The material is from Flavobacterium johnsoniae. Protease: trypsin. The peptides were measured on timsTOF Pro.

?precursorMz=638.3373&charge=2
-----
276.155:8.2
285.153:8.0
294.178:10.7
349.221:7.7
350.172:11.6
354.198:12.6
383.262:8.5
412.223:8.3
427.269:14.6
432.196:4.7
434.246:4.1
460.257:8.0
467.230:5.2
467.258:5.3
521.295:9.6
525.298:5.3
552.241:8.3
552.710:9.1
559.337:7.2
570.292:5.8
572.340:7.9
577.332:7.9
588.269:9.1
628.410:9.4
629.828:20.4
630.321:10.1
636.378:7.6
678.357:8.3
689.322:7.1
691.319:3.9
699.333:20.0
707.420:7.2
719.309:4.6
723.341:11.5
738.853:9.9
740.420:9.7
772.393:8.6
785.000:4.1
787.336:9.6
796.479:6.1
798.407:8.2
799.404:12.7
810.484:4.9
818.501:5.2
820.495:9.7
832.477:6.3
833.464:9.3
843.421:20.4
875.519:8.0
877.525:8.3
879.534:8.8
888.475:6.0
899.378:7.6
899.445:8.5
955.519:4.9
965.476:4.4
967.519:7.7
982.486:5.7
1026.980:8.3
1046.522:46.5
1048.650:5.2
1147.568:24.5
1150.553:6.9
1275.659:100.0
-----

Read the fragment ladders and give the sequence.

The neutral mass calculated from the precursor m/z 638.3373 and charge 2+ is 1274.660 Da.

Reading the y ions from the C-terminus, with water plus a proton (19.018) as the start:
y2 294.178: +275.160 = a gap (could be F + K, in either order)
y4 570.292: +276.114 = a gap (could be E + F, in either order)
y5 699.333: +129.041 = E
y6 798.407: +99.074 = V
y7 899.445: +101.038 = T
y8 1046.522: +147.077 = F
y9 1147.568: +101.046 = T
Last y ion to MH+: 128.10 = K

b series, read from the N-terminus, starting from a proton (1.007):
b? 577.332: +576.325 = a stretch of undetermined residues
b? 982.486: +405.154 = a stretch of undetermined residues
Gap from the last b ion to MH+ - H2O: 275.17 = a gap (could be F + K, in either order)

Combined: KTFTVE[gap 276.114][gap 275.160]. These steps give only the mass of each gap.

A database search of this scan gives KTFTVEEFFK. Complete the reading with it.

276.114 = EF (calculated 276.111)
275.160 = FK (calculated 275.163)
Total: 1274.655 Da calculated, 1274.660 Da from the precursor.

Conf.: 99%
Peak assignments: [(294.178, "y2"), (570.292, "y4"), (699.333, "y5"), (350.172, "y5++"), (798.407, "y6"), (899.445, "y7"), (1046.522, "y8"), (1147.568, "y9"), (577.332, "b5"), (982.486, "b8"), (460.257, "b4-H2O"), (965.476, "b8-NH3"), (349.221, "a3"), (629.828, "prec-NH3++"), (1275.659, "prec")]